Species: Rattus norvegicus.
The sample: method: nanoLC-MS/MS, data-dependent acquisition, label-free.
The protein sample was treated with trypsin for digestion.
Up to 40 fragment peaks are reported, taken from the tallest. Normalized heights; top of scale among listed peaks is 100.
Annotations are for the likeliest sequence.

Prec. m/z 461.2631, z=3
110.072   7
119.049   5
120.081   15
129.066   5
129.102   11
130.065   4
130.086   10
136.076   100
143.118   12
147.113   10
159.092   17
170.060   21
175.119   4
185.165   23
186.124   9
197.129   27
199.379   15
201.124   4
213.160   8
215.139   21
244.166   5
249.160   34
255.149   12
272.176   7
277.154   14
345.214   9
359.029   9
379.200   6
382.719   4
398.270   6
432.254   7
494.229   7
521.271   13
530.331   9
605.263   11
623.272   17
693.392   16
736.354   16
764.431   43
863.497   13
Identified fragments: 129.10 is y(1)-H2O, 130.09 is y(1)-NH3, 136.08 is immonium Y, 147.11 is y(1), 185.17 is int. LV-CO, 213.16 is int. LV, 215.14 is a(2), 244.17 is y(2), 249.16 is int. LY-CO, 277.15 is int. LY, 345.21 is y(3), 382.72 is y(6)^2, 432.25 is y(7)^2, 521.27 is int. AYK[Carbamidomethyl]T, 530.33 is y(4), 693.39 is y(5), 764.43 is y(6), 863.50 is y(7)
Putative IDs:
* ELYLVAYK[Carbamidomethyl]TPK (prob. 0.90)
Formula: C66H104N14O18
Calculated monoisotopic mass: 1380.7653 Da
Matched intensity: 60%
Bond coverage: 7 of 10
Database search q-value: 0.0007
Observed mass: 1380.767 Da